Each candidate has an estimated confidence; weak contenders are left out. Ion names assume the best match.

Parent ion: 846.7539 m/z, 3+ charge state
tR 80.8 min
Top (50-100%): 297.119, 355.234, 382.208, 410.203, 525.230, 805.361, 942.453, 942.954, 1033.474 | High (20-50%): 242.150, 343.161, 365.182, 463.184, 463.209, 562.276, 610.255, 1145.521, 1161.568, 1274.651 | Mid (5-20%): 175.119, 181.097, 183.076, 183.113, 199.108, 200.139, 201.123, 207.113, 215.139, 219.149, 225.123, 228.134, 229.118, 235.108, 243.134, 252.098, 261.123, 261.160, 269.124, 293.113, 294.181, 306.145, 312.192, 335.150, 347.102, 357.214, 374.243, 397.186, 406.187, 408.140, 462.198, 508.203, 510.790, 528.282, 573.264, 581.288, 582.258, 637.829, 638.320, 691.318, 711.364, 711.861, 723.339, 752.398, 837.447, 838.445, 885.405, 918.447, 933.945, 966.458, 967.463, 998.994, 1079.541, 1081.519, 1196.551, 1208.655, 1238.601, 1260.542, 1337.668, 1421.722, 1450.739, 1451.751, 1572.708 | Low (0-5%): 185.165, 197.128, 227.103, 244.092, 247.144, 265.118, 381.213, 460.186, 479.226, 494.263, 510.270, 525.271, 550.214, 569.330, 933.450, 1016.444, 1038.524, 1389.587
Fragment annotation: 175.119 -> y1, 335.150 -> y2, 406.187 -> y3, 463.209 -> y4, 562.276 -> y5, 691.318 -> y6, 805.361 -> y7, 918.447 -> y8, 1033.474 -> y9, 1161.568 -> y10, 581.288 -> y10^2+, 1274.651 -> y11, 637.829 -> y11^2+, 1421.722 -> y12, 711.364 -> y12^2+, 1572.708 -> y13, 942.453 -> y16^2+, 998.994 -> y17^2+, 752.398 -> b7, 1038.524 -> b18^2+, 1016.444 -> y9-17, 933.450 -> y16-18^2+, 933.945 -> y16-17^2+, 183.076 -> b2-17, 297.119 -> b3-17, 410.203 -> b4-17, 525.230 -> b5-17, 638.320 -> b6-17, 181.097 -> int. PT-18, 197.128 -> int. TL-18, 199.108 -> int. PT, 200.139 -> int. NI-28, 201.123 -> int. ID-28, 215.139 -> int. TL, 228.134 -> int. NI, 229.118 -> int. ID, 244.092 -> int. NE, 261.160 -> int. FL, 294.181 -> int. IPT-18, 312.192 -> int. IPT, 343.161 -> int. NID, 357.214 -> int. LKD, 463.184 -> int. PTLC[Trioxidation], 610.255 -> int. PTLC[Trioxidation]F, 723.339 -> int. PTLC[Trioxidation]FL, 711.861 -> y12^2+ isotope, 942.954 -> y16^2+ isotope
First choice: QANIDIPTLC[Trioxidation]FLKDINEVGAC[Carbamidomethyl]R
How sure: strong
PTMs: trioxidation on C10 and carbamidomethylation on C21
Molecular formula: C107H176N30O37S2
Monoisotopic mass: 2537.2254 Da
Precursor error: +5.7 ppm
Cleavages seen: 16 of 21
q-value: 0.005
Protein match: Hydrogenase, Fe-only (Cthe_0342, A3DCA1)
Species: Acetivibrio thermocellus
Observed mass: 2537.240 Da

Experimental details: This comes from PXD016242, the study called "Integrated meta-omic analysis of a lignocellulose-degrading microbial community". Sample conditions: organism: SEM1b microbial consortium (Ruminiclostridium thermocellum, Coprothermobacter proteolyticus, Methanothermobacter thermautotrophicus and others); material: cells from culture; medium: spruce cellulose medium; time: 23 h. The peptides come from proteins digested with trypsin. Run on Q Exactive, fragmented with HCD.